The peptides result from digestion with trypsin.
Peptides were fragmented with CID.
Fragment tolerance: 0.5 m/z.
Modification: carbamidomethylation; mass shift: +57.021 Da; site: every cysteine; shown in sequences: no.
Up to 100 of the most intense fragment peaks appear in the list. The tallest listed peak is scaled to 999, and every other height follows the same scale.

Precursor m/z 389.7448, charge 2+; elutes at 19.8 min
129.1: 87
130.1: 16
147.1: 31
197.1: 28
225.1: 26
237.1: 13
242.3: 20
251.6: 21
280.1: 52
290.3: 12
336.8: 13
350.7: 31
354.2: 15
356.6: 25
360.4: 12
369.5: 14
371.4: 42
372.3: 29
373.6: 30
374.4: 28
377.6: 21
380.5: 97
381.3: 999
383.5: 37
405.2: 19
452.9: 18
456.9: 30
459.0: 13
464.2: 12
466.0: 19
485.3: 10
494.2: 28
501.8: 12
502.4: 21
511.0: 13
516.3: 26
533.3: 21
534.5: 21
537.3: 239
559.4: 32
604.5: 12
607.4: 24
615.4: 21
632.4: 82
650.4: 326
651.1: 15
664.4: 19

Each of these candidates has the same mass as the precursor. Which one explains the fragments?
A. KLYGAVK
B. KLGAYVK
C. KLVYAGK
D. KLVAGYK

A; KLYGAVK.

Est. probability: 99%
Annotation:
650.4 → y6
537.3 → y5
380.5 → prec-H2O++
129.1 → y1-H2O
632.4 → b6
147.1 → y1
374.4 → y4
516.3 → b5-NH3
225.1 → b2-NH3
615.4 → b6-NH3
533.3 → b5
242.3 → b2